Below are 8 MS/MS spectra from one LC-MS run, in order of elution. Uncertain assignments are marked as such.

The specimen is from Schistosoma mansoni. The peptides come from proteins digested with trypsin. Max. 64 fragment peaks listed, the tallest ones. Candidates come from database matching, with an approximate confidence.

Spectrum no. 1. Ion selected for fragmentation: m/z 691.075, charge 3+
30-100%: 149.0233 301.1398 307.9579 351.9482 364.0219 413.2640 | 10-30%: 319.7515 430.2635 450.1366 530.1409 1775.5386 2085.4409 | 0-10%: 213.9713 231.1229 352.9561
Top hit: none found

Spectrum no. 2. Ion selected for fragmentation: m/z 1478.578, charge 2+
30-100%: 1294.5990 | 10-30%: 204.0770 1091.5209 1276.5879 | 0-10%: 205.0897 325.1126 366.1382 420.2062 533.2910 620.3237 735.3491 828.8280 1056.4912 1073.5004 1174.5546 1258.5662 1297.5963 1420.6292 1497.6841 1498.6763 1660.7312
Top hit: no confident match

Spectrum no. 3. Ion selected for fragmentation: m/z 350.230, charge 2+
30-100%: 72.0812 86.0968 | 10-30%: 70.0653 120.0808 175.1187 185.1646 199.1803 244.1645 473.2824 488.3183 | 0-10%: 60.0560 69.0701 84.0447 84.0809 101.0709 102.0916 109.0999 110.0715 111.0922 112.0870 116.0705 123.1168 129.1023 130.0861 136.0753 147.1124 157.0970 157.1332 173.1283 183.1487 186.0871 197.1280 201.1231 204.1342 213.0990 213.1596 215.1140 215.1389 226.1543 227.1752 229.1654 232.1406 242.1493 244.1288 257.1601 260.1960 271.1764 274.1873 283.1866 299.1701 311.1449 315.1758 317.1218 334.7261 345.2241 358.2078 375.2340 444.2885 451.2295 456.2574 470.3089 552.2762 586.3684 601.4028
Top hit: unknown

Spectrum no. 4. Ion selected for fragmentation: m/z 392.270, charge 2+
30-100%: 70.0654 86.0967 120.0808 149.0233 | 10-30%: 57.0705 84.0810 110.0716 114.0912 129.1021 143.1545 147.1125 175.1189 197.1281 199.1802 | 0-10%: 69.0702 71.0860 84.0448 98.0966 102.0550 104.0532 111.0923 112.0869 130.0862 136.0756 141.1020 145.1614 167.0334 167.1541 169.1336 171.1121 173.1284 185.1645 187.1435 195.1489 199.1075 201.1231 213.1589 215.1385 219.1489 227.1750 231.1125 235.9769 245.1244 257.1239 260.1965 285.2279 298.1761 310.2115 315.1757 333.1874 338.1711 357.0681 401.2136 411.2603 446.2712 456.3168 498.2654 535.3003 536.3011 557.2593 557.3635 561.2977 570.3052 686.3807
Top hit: unassigned

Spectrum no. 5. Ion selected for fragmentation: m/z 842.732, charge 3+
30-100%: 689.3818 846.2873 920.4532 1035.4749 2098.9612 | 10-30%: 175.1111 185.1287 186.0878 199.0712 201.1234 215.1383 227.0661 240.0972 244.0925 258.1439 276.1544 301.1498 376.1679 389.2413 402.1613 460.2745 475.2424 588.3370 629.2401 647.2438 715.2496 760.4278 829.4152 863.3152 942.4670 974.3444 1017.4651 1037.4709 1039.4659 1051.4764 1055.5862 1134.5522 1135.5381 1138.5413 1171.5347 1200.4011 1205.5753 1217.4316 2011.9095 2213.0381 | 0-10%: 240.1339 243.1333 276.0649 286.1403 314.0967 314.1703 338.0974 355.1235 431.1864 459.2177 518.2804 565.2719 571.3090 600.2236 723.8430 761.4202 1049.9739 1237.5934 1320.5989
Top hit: not identified

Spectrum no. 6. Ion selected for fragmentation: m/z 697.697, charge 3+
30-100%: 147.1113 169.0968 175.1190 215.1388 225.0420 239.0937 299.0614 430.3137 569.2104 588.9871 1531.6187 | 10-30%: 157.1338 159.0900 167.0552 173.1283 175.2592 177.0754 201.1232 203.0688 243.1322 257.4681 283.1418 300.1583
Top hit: no reliable match

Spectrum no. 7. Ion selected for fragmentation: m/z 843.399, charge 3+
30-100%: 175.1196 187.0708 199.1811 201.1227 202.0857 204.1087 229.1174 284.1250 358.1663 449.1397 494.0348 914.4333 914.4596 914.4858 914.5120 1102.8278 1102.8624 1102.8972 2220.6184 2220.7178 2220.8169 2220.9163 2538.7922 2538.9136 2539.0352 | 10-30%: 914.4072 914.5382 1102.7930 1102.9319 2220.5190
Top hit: unknown

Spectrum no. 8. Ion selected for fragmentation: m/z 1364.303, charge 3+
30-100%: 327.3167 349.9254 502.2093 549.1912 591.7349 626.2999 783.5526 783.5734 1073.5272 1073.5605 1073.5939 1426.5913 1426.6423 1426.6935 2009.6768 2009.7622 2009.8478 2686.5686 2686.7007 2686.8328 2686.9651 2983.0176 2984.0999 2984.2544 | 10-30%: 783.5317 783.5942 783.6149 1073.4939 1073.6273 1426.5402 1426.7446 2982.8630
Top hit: unknown